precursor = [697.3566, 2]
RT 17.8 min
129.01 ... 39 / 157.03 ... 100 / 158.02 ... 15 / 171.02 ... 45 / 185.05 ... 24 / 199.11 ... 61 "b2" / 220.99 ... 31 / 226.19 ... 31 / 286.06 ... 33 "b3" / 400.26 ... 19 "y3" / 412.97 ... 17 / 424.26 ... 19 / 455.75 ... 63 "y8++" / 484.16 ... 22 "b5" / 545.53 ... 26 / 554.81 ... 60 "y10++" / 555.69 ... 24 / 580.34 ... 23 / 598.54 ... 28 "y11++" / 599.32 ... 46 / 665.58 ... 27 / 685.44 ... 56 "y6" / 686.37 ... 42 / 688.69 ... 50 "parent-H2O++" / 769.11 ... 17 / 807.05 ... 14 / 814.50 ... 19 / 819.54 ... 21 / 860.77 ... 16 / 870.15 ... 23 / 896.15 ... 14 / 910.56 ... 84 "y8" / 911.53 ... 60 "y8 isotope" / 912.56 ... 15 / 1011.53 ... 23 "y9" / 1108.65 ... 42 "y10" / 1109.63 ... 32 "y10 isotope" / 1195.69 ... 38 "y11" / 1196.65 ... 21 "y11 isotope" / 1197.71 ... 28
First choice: TPSPTPQPTSPQR (confidence 0.99)
Molecular formula: C59H96N18O21 | Monoisotopic mass: 1392.6997 Da | Precursor error: -0.8 ppm | Backbone bonds with an ion: 6 of 12 | Organism: Mus musculus | Stretches of unproven order: T1-P2, P6-Q7, P8-S10, P11-R13

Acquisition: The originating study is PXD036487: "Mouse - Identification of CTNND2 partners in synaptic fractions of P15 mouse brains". The specimen is from Mus musculus. Sample details: strain: Swiss; material: brain synaptic membrane fraction; time: postnatal day 15. Enzymatic digestion was performed using trypsin. The peptide ions were fragmented by HCD; the mass spectrometer was Orbitrap Fusion. Fragment masses are of low resolution, good to about 0.5 m/z.